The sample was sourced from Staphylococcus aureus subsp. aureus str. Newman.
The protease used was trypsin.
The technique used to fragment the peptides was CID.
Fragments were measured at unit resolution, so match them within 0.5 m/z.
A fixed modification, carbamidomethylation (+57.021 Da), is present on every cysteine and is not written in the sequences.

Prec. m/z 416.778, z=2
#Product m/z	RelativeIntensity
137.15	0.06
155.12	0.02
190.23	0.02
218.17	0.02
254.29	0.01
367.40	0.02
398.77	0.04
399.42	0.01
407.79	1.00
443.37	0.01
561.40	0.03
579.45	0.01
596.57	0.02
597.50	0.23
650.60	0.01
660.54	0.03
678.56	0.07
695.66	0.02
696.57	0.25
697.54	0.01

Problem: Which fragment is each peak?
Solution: 137.15: y1-H2O+ | 254.29: y2+ | 367.40: y3+ | 407.79: precursor-H2O++ | 561.40: b5-H2O+ | 597.50: y5+ | 660.54: b6-H2O+ | 696.57: y6+ | 697.54: y6+ iso1

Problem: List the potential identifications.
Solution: K(+8)VTELVK(+8)
Confidence: secure, 99%

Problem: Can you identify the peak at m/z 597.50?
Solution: m/z 597.50 = y5+; the last 5 residues (TELVK), charge 1+.